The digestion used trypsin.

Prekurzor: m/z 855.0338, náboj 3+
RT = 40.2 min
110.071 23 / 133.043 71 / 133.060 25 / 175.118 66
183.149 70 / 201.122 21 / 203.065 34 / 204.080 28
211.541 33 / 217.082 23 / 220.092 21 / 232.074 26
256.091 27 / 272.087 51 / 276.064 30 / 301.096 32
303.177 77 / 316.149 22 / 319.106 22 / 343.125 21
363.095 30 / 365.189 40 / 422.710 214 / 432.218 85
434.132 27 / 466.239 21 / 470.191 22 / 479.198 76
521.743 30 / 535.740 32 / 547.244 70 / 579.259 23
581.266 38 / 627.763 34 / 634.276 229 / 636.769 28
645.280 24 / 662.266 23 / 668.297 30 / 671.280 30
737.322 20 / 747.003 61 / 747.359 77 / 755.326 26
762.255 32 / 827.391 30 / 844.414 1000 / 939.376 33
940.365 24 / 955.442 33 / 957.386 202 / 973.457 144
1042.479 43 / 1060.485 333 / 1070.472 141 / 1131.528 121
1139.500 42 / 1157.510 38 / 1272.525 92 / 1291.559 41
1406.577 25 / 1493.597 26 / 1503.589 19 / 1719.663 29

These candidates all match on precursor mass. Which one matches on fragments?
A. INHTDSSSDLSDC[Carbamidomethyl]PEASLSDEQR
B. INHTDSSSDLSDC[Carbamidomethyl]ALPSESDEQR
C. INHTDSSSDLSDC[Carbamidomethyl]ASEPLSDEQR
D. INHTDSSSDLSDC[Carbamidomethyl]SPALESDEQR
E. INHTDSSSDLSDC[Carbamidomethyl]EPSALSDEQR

Chosen: C (INHTDSSSDLSDC[Carbamidomethyl]ASEPLSDEQR).

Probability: 0.99
Fragment ions: 110.07 -> imm. H, 133.04 -> imm. C(cam), 175.12 -> y1, 201.12 -> int LS, 203.07 -> int DS, 204.08 -> int C[Carbamidomethyl]A-CO, 217.08 -> int TD, 232.07 -> int C[Carbamidomethyl]A, 276.06 -> int DC[Carbamidomethyl], 301.10 -> int C[Carbamidomethyl]AS-H2O, 303.18 -> y2, 316.15 -> int SDL, 319.11 -> int C[Carbamidomethyl]AS, 363.10 -> int SDC[Carbamidomethyl], 365.19 -> b3, 422.71 -> y7(2+), 432.22 -> y3, 434.13 -> int SDC[Carbamidomethyl]A, 466.24 -> b4, 470.19 -> b9-H2O(2+), 479.20 -> b9(2+), 521.74 -> y9-H2O(2+), 535.74 -> b10(2+), 547.24 -> y4, 579.26 -> b11(2+), 581.27 -> b5, 627.76 -> b12-H2O(2+), 634.28 -> y5, 636.77 -> b12(2+), 668.30 -> b6, 737.32 -> b7-H2O, 747.36 -> y6, 755.33 -> b7, 827.39 -> y7-NH3, 844.41 -> y7, 939.38 -> b9-H2O, 940.37 -> b9-NH3, 955.44 -> y8-H2O, 957.39 -> b9, 973.46 -> y8, 1042.48 -> y9-H2O, 1060.49 -> y9, 1070.47 -> b10, 1131.53 -> y10, 1139.50 -> b11-H2O, 1157.51 -> b11, 1272.53 -> b12, 1291.56 -> y11, 1406.58 -> y12, 1493.60 -> y13, 1503.59 -> b14, 1719.66 -> b16